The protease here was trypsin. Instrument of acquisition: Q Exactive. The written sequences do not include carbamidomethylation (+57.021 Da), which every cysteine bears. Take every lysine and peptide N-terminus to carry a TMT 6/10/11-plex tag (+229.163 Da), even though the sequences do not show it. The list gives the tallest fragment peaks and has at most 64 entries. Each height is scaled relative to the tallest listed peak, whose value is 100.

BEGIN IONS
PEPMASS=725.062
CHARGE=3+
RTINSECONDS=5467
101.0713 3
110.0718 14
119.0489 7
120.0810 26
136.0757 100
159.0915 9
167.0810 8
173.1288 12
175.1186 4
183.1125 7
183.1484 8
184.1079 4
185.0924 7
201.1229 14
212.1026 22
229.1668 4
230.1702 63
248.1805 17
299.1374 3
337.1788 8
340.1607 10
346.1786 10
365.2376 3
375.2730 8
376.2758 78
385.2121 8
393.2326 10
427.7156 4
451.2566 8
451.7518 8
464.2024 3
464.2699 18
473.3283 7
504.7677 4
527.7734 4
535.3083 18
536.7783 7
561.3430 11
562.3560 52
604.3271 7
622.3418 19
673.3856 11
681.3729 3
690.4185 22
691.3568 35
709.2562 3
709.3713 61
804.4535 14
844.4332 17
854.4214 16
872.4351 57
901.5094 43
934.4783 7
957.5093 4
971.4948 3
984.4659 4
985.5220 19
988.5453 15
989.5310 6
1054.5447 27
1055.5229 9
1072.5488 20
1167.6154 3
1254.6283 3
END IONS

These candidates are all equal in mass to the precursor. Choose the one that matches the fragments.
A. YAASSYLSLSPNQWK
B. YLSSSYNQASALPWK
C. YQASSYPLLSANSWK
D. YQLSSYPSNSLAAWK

Option A: YAASSYLSLSPNQWK.

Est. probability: 99%
Fragment ions: imm. Y (136.0757) | y_1 (376.2758) | whole tag (230.1702) | b_5 (709.3713) | b_6 (872.4351) | y_2 (562.3560) | y_5 (901.5094) | b_5-H2O (691.3568) | b_8-H2O (1054.5447) | int(PN) (212.1026) | y_3 (690.4185) | b_8 (1072.5488) | b_7 (985.5220) | b_4 (622.3418) | b_2 (464.2699) | b_3 (535.3083) | b_6-H2O (854.4214) | y_6 (988.5453) | int(LS) (201.1229) | y_4 (804.4535) | int(LS-CO) (173.1288) | y_3-NH3 (673.3856) | int(PNQ) (340.1607) | b_1 (393.2326) | imm. W (159.0915) | int(SP-H2O) (167.0810) | y_5^2 (451.2566) | int(SP) (185.0924) | b_4-H2O (604.3271) | int(LS-H2O) (183.1125) | int(PN-CO) (184.1079) | a_5 (681.3729) | int(SPN) (299.1374) | a_1 (365.2376) | b_9-H2O (1167.6154) | imm. Q (101.0713)